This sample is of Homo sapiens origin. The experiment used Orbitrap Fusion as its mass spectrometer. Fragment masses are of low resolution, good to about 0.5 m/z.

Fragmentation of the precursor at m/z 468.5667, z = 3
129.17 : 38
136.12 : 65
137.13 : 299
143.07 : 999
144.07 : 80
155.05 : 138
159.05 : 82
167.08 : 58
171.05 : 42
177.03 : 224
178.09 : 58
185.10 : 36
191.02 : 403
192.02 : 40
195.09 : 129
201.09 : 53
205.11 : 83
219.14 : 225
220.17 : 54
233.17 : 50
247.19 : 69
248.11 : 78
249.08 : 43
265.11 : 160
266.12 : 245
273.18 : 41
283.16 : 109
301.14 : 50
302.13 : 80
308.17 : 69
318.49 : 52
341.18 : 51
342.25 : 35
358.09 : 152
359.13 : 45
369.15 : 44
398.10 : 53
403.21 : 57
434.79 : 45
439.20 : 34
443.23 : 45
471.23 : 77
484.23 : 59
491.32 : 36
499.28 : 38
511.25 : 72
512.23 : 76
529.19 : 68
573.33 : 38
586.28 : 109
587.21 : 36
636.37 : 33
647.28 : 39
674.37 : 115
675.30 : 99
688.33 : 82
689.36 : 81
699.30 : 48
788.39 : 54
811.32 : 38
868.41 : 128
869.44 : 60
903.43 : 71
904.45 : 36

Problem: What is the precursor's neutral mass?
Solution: The value is 1402.678 Da, the product of (m/z − 1.00728) and 3.

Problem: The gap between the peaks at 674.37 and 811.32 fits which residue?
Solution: Observed 136.95, residue mass 137.06, matched to histidine (H).

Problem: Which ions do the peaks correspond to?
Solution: a2 at 191.02; y1-H2O at 137.13; y2-NH3 at 266.12; b2 at 219.14; y2-H2O at 265.11; y1 at 155.05; y7 at 868.41; y5 at 674.37; y2 at 283.16; a3 at 248.11; y4 at 511.25; Imm-Y at 136.12; y7 isotope at 869.44; y3 at 398.10; b2-H2O at 201.09; y7 2+ at 434.79; y6 at 811.32; y8 2+ at 491.32

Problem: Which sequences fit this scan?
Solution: SMGFIGHYLDQK[+8.0142]
Certainty: 99%

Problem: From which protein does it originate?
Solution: ATP-citrate synthase (ACLY, P53396), residues 1066 to 1077.

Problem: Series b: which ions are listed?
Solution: b2.